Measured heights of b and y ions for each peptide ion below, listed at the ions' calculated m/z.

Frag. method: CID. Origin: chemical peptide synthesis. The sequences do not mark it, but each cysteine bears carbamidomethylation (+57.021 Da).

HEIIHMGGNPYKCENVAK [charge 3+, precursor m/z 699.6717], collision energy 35
[1467.672, 1] [y13],
[1377.673, 1] [b12],
[1336.631, 2] [y12],
[1279.610, 1] [y11],
[1249.578, 2] [b11],
[1222.589, 2] [y10],
[1108.546, 11] [y9],
[1086.515, 1] [b10],
[1011.493, 3] [y8],
[989.462, 10] [b9],
[980.474, 47] [y17++],
[975.951, 24] [b17++],
[940.433, 17] [b16++],
[915.953, 100] [y16++],
[890.898, 3] [b15++],
[875.419, 2] [b8],
[859.411, 40] [y15++],
[848.429, 10] [y7],
[833.877, 3] [b14++],
[818.398, 2] [b7],
[802.869, 29] [y14++],
[769.356, 1] [b13++],
[761.376, 6] [b6],
[734.340, 18] [y13++],
[720.334, 8] [y6],
[689.340, 4] [b12++],
[668.819, 15] [y12++],
[640.309, 4] [y11++],
[630.336, 8] [b5],
[625.293, 10] [b11++],
[611.798, 14] [y10++],
[560.304, 4] [y5],
[554.776, 19] [y9++],
[543.761, 7] [b10++],
[506.250, 2] [y8++],
[495.235, 17] [b9++],
[493.277, 9] [b4],
[438.213, 3] [b8++],
[431.261, 5] [y4],
[424.718, 2] [y7++],
[409.703, 1] [b7++],
[381.192, 2] [b6++],
[380.193, 7] [b3],
[317.218, 2] [y3],
[315.672, 2] [b5++],
[267.109, 13] [b2],
[247.142, 1] [b4++],
[218.150, 2] [y2],
[216.134, 1] [y4++]

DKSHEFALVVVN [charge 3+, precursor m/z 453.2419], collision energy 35
[1126.589, 1] [b10],
[1027.557, 1] [y9],
[1027.521, 1] [b9],
[928.452, 1] [b8],
[761.456, 1] [y7],
[744.331, 1] [b6],
[613.332, 100] [b11++],
[597.263, 1] [b5],
[563.798, 44] [b10++],
[557.798, 1] [y10++],
[543.350, 1] [y5],
[514.282, 8] [y9++],
[514.264, 8] [b9++],
[468.220, 1] [b4],
[464.730, 1] [b8++],
[408.188, 1] [b7++],
[372.669, 1] [b6++],
[331.198, 1] [y3],
[331.161, 1] [b3],
[299.135, 1] [b5++],
[244.129, 1] [b2],
[232.129, 7] [y2],
[166.084, 1] [b3++],
[133.061, 7] [y1]

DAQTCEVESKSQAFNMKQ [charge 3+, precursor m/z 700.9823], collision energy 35
[1826.768, 1] [b16],
[1695.728, 1] [b15],
[1685.762, 1] [y14],
[1581.685, 1] [b14],
[1525.732, 1] [y13],
[1434.617, 1] [b13],
[1396.689, 1] [y12],
[1363.579, 1] [b12],
[1297.620, 1] [y11],
[1235.521, 1] [b11],
[1168.578, 1] [y10],
[1148.489, 2] [b10],
[1081.546, 1] [y9],
[1020.394, 4] [b9],
[993.456, 1] [y17++],
[977.935, 60] [b17++],
[957.938, 35] [y16++],
[953.451, 7] [y8],
[933.362, 5] [b8],
[913.888, 38] [b16++],
[893.909, 100] [y15++],
[866.419, 8] [y7],
[848.368, 11] [b15++],
[843.385, 42] [y14++],
[804.319, 9] [b7],
[791.346, 13] [b14++],
[763.369, 17] [y13++],
[738.360, 25] [y6],
[717.812, 20] [b13++],
[705.251, 1] [b6],
[682.293, 19] [b12++],
[667.323, 22] [y5],
[649.314, 13] [y11++],
[618.264, 8] [b11++],
[584.793, 22] [y10++],
[576.208, 5] [b5],
[574.748, 5] [b10++],
[541.277, 7] [y9++],
[520.255, 10] [y4],
[477.229, 3] [y8++],
[433.713, 1] [y7++],
[416.178, 6] [b4],
[406.212, 4] [y3],
[369.684, 1] [y6++],
[334.165, 1] [y5++],
[315.130, 4] [b3],
[275.171, 4] [y2]